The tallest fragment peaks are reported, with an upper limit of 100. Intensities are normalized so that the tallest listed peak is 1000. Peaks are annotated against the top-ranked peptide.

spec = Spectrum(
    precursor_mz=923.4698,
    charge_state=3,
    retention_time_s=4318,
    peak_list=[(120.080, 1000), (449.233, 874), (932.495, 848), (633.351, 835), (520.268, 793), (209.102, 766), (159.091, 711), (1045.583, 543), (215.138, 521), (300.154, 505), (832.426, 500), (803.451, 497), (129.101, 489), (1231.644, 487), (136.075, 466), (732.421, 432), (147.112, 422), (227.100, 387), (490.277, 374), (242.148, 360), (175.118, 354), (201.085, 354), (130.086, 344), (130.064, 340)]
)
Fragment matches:
y1-H2O	129.101
y1-NH3	130.086
Y immonium	136.075
y1	147.112
W immonium	159.091
internal-EA	201.085
b2	209.102
internal-TL	215.138
internal-LQ	242.148
internal-EAV	300.154
y4	449.233
y5	520.268
y6	633.351
y7	732.421
y8	803.451
y9	932.495
y10	1045.583
y11	1231.644
Sequences that fit:
* AHPPAIYSDNTLQEWLEAVLASSQK: fairly confident
Modifications: none | Explained intensity: 78% | Cleavages seen: 10 of 24 | Residues whose order the peaks leave open: A1-H2, P3-E14, S22-Q24

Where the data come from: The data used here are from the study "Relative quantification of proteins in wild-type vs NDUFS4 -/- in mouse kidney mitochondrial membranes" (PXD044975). Organism of origin: Mus musculus. Experimental condition: material: kidney mitochondrial membranes; genotype: Ndufs4 knockout (-/-); health: Leigh syndrome model; time: age 4-5 weeks. Enzymatic digestion was performed using trypsin. Data were collected with HCD fragmentation on Q Exactive HF.